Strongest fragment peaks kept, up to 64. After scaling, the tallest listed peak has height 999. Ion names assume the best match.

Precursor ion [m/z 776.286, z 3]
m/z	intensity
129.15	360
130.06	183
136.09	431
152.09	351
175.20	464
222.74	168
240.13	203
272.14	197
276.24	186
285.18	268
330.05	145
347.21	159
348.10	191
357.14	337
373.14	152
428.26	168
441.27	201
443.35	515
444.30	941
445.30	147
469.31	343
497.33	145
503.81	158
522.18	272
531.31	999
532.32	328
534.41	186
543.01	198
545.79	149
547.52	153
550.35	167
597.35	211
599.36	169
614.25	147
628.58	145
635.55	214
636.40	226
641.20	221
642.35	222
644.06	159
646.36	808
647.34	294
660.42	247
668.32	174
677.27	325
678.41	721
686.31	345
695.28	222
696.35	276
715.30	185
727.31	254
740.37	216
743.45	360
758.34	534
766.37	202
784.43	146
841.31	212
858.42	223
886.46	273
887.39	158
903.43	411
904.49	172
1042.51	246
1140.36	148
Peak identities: y5 = 531.31, y4 = 444.30, y6 = 646.36, y7-17 = 758.34, y1 = 175.20, y8 = 903.43, a1 = 129.15, y12^2 or b7-98 = 686.31, b6^2 = 357.14, y5 iso1 = 532.32, y6 iso1 = 647.34, y8-17 or y17-17^2 = 886.46, b4-17 = 522.18, b2 = 285.18, b9-98 = 858.42, b6-18 = 695.28, b8 or b15^2 = 841.31, b7-18 = 766.37, b4-98 = 441.27, y2 = 276.24, y8 iso1 = 904.49, b12-98^2 = 599.36, y4^2 = 222.74, y3 = 347.21, y4 iso1 = 445.30, b7 = 784.43
Shortlist:
1. RQSS[+79.9663]SSAGDS[+79.9663]DGEQEDSPATR (15%)
2. RQS[+79.9663]SSSAGDS[+79.9663]DGEQEDSPATR (15%)
3. RQSSS[+79.9663]SAGDS[+79.9663]DGEQEDSPATR (10%)
4. RQSS[+79.9663]S[+79.9663]SAGDSDGEQEDSPATR (10%)
Observed mass: 2325.836 Da

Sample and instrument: The sample under study is from Mus musculus. The peptides were measured on Orbitrap Fusion Lumos. Expect fragment mass errors of up to 0.5 m/z.